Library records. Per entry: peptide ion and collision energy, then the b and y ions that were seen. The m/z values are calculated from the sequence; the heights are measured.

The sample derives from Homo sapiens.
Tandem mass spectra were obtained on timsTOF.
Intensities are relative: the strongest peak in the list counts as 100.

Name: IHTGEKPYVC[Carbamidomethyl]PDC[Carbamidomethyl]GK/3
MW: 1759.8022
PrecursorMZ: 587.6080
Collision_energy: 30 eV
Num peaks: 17
251.150 30 b2
352.198 60 b3
364.165 60 y3
368.641 51 y6²⁺
382.208 48 b7²⁺
409.219 32 b4
479.192 4 y4
513.274 43 b9²⁺
576.245 100 y5
612.281 39 y10²⁺
699.330 40 b12²⁺
705.313 21 y12²⁺
736.275 35 y6
755.837 34 y13²⁺
835.344 38 y7
998.407 15 y8
1095.460 48 y9

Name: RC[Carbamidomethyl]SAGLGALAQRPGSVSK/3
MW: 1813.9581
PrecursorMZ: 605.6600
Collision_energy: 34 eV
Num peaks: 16
404.171 36 b3
532.230 41 b5
557.322 48 y11²⁺
574.320 55 y6
621.330 41 b12²⁺
702.335 100 b7
730.421 8 y7
741.883 46 b15²⁺
773.372 63 b8
791.418 62 b16²⁺
834.934 46 b17²⁺
858.479 75 y8
886.456 38 b9
929.516 45 y9
957.493 49 b10
1042.600 8 y10

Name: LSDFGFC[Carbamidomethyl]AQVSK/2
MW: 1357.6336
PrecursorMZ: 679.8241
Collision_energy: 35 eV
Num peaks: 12
316.150 72 b3
333.213 40 y3
461.272 94 y4
520.240 57 b5
532.309 100 y5
692.340 52 y6
839.408 81 y7
896.429 92 y8
1043.498 37 y9
1125.503 34 b10
1158.525 48 y10
1245.557 19 y11

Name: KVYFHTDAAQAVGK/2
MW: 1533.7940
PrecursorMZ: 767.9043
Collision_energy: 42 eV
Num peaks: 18
303.203 34 y3
374.240 100 y4
502.298 16 y5
538.302 67 b4
573.336 38 y6
644.373 32 y7
675.361 41 b5
759.400 81 y8
776.409 45 b6
860.447 28 y9
891.436 24 b7
962.473 18 b8
997.506 71 y10
1033.510 32 b9
1144.575 15 y11
1232.606 35 b11
1307.638 27 y12
1331.674 31 b12

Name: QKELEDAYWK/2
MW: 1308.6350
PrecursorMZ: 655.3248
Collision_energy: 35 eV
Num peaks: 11
333.192 72 y2
386.203 51 b3
496.255 46 y3
567.293 89 y4
682.320 85 y5
743.357 80 b6
811.362 100 y6
924.446 19 y7
977.457 46 b8
1053.489 8 y8
1163.537 35 b9